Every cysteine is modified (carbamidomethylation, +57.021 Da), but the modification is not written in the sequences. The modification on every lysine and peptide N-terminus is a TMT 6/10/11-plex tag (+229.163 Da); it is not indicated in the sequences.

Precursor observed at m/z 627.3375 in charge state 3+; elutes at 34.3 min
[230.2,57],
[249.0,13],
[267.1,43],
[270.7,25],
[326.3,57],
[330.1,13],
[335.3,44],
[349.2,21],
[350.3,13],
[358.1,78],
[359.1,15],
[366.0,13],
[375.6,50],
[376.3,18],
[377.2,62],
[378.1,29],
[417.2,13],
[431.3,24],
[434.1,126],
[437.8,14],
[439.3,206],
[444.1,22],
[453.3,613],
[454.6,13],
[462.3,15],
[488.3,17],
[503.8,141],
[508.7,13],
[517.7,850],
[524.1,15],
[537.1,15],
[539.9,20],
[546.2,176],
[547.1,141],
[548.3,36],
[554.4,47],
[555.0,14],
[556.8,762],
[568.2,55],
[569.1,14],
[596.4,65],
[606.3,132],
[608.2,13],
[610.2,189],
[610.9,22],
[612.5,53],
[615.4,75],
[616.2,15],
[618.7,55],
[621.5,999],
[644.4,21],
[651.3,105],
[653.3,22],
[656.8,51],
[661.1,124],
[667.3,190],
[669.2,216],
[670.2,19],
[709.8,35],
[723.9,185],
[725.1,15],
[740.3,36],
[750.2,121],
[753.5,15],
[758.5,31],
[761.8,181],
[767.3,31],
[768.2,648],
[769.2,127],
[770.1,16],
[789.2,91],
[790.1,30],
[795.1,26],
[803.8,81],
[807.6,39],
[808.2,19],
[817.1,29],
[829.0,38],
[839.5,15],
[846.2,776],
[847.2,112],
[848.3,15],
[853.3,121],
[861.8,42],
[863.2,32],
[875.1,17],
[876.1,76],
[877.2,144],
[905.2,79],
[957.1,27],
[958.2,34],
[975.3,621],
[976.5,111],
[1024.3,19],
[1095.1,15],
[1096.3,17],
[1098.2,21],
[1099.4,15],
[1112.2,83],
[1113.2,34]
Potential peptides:
1. QPITVHEGQNICVR - almost certain
Modifications: only the fixed ones
Precursor error: -1.6 ppm
Share of listed intensity explained: 78%
Cleavages seen: 12 of 13
Protein match: Protein arginine N-methyltransferase 5 (Prmt5, Q8CIG8)
Neutral mass: 1878.991 Da
Order taken from the database: P2-I3
Interpreted peaks: 621.5 is prec-H2O+++, 517.7 is b(7)++, 846.2 is y(7), 556.8 is y(9)++, 768.2 is b(5), 975.3 is y(8), 453.3 is b(6)++, 669.2 is b(4), 667.3 is b(10)++, 610.2 is b(9)++, 723.9 is b(11)++, 761.8 is y(13)++, 546.2 is b(8)++, 547.1 is y(4), 606.3 is y(10)++, 769.2 is b(5) iso1, 434.1 is y(3), 661.1 is y(5), 750.2 is b(5)-H2O, 853.3 is b(13)++, 847.2 is y(7) iso1, 976.5 is y(8) iso1, 651.3 is b(4)-H2O, 789.2 is y(6), 1112.2 is y(9), 803.8 is b(12)++, 358.1 is b(1), 568.2 is b(3), 656.8 is y(11)++, 740.3 is a(5), 1113.2 is y(9) iso1, 790.1 is y(6) iso1, 670.2 is b(4) iso1, 359.1 is b(1) iso1, 569.1 is b(3) iso1

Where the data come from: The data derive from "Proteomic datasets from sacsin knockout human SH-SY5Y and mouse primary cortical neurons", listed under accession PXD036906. Organism(s): Mus musculus. The protein sample was treated with trypsin for digestion. Acquired with CID fragmentation. Low-resolution MS/MS; allow 0.5 m/z on fragment masses.